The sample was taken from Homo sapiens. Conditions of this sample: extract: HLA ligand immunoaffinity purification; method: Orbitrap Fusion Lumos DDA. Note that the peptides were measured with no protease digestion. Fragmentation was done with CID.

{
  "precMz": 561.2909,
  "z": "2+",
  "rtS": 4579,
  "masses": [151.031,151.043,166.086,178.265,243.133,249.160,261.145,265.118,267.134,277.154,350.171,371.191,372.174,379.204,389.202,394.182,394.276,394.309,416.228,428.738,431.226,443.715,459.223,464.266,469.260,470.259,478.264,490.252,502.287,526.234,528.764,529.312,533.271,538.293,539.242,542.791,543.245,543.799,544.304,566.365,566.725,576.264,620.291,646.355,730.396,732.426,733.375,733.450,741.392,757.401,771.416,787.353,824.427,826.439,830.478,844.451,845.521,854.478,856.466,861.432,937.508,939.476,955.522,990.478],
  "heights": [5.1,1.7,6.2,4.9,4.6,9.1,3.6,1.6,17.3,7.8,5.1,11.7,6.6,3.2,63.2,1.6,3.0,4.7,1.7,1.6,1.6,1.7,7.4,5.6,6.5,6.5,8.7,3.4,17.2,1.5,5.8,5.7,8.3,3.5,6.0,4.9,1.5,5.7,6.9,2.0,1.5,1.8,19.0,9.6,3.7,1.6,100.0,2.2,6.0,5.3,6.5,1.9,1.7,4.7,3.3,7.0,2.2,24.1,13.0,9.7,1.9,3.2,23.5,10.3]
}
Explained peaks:
- y(2), 261.145
- y(3), 389.202
- y(4), 502.287
- y(6), 730.396
- b(5), 620.291
- b(6), 733.375
- b(7), 861.432
- b(8), 990.478
- y(2)-18, 243.133
- y(3)-18, 371.191
- y(3)-17, 372.174
- internal DLIQ, 470.259
First choice: VYEDLIQEL (confidence 0.95); else EYVEVLQEL (confidence 0.05)
Elemental formula: C51H80N10O18 | Monoisotopic mass: 1120.5652 Da | Bonds covered: 5 of 8 | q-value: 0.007 | Protein's organism: Homo sapiens | Order taken from the database: V1-E3, D4-L5